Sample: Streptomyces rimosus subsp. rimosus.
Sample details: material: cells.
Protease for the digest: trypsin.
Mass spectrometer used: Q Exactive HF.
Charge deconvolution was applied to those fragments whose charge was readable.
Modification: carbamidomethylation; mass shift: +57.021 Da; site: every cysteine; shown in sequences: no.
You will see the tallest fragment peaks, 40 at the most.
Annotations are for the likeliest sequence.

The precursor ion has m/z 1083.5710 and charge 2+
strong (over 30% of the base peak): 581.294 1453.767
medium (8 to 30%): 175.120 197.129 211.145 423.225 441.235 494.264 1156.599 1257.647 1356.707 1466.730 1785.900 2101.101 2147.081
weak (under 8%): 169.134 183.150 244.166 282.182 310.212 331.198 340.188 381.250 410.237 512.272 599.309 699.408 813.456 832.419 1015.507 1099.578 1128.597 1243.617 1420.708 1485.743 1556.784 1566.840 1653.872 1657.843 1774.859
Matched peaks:
m/z 244.166: y2
m/z 331.198: y3
m/z 699.408: y7
m/z 813.456: y8
m/z 1015.507: y10
m/z 1128.597: y11
m/z 1243.617: y12
m/z 1356.707: y13
m/z 1485.743: y14
m/z 1556.784: y15
m/z 1657.843: y16
m/z 1785.900: y18
m/z 197.129: b2
m/z 310.212: b3
m/z 381.250: b4
m/z 169.134: a2
m/z 282.182: int. PIA
Peptide: VPIAGATAEIDLSDNPSALSPK
Probability: 99%
Chemical formula: C94H156N24O34; Bonds covered: 14 of 21; From protein: Magnesium and cobalt efflux protein CorC (corC1, A0ABY3Z7B4); Measured neutral mass: 2165.127 Da; Stretches of unproven order: V1-P2, G5-A6, S13-D14, P16-L19, P21-K22